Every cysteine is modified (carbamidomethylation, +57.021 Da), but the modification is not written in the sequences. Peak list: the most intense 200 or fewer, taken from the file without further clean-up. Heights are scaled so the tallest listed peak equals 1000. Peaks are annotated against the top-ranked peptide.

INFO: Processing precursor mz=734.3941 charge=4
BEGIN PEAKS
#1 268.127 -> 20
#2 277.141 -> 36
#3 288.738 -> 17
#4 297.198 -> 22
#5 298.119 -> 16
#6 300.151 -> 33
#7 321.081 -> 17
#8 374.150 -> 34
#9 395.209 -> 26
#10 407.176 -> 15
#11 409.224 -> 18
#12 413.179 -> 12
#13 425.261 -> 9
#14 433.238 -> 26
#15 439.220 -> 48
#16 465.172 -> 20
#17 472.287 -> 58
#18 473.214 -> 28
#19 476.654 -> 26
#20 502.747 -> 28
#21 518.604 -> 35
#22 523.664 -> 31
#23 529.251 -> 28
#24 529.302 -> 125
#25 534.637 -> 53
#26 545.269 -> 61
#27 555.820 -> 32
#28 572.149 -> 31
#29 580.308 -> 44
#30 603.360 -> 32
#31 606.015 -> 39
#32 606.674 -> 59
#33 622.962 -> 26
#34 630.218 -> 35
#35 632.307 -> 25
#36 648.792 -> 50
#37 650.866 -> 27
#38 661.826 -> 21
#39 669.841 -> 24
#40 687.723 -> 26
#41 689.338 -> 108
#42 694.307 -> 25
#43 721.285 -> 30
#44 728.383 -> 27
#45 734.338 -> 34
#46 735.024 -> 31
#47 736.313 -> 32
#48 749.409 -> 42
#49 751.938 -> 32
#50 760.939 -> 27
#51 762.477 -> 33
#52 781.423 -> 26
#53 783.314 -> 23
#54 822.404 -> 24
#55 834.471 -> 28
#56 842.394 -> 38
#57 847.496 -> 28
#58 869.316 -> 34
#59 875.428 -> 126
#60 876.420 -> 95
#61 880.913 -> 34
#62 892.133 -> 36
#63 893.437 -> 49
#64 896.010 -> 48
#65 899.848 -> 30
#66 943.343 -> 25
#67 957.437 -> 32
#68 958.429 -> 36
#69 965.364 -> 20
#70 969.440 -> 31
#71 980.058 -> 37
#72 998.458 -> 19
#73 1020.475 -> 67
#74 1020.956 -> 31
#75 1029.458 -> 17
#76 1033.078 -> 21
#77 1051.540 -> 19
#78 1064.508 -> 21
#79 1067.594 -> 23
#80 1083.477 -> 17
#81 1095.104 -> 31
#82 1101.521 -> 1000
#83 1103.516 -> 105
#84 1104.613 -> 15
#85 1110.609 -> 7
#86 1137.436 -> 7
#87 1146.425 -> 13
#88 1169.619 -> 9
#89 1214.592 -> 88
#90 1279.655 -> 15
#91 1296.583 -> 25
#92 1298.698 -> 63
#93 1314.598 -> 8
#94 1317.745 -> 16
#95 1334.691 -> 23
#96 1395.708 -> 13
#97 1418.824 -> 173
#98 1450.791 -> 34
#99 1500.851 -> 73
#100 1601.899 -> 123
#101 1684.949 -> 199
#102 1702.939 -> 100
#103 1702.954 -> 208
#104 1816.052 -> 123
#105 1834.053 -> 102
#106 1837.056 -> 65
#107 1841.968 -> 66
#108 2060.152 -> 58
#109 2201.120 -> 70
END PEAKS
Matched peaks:
ion	m/z
y4	472.287
y5 +G	529.302
y6 +C	689.338
y7 +W	875.428
y9 +PE	1101.521
y10 +L	1214.592
b10	1110.609
b10(2+)	555.820
b17	1834.053
b19 +PE	2060.152
b20(3+) +W	749.409
b14-H2O	1500.851
b15-H2O	1601.899
b16-H2O	1702.954
b17-H2O	1816.052
internal-PEW	413.179
Top hit: YLKPILTHSGPPLTTTLPEWCGPISR
Est. probability: 90%
Formula: C135H212N34O37S; Precursor error: -0.0 ppm; Intensity explained: 41%; Bonds covered: 7 of 25; Taxon: Homo sapiens; Measured neutral mass: 2933.547 Da; Stretches of unproven order: Y1-G10, P11-T16, P18-E19, P23-R26

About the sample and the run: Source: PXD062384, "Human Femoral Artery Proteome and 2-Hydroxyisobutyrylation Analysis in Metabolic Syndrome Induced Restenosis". Derived from Homo sapiens. Proteolytic enzyme: trypsin. These spectra were measured on timsTOF Pro. The software merged each recognised isotope cluster into one peak at charge 1.